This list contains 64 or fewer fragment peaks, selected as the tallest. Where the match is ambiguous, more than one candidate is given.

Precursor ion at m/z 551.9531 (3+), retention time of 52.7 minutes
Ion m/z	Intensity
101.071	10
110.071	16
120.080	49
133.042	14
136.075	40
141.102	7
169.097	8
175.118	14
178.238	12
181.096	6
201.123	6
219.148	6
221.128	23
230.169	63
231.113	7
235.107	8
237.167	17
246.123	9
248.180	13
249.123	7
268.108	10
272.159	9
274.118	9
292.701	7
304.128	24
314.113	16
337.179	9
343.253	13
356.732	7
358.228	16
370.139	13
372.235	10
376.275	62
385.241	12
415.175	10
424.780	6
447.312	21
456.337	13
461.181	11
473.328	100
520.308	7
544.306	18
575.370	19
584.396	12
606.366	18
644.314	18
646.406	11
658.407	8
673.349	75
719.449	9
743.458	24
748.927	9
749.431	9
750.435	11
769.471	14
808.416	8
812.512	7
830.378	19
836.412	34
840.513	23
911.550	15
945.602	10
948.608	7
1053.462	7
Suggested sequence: [TMT6plex]-QWEYC[Carbamidomethyl]GQPK[TMT6plex] (prob. 99%)
Formula: C69[13C]8H114N16[15N]2O20S | Monoisotopic mass: 1652.8387 Da | Precursor mass error: -0.7 ppm | Matched intensity: 43% | Bonds covered: 8 of 8 | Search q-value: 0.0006 | Protein match: peptidyl-tRNA hydrolase (PTRH2, A0ABI7Z4W9) | Location: 108-116 | Measured neutral mass: 1652.837 Da | Order not shown by the fragments: none
Fragment assignments: {"Q immonium": 101.07, "C(cam) immonium": 133.04, "Y immonium": 136.08, "tag ion": 230.17, "y2++": 237.17, "b1": 358.23, "y1": 376.28, "y2": 473.33, "b2": 544.31, "y4": 658.41, "b3": 673.35, "a4": 808.42, "b4": 836.41, "b6": 1053.46}

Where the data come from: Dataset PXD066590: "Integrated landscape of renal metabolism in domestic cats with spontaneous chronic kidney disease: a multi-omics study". The sample was sourced from Felis catus. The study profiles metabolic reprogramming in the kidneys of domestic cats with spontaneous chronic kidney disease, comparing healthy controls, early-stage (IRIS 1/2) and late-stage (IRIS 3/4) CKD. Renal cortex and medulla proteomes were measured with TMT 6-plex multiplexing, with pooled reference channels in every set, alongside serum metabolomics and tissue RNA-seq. Sample details: material: kidney cortex. Protein digestion was performed with trypsin. Instrument of acquisition: Orbitrap Fusion Lumos.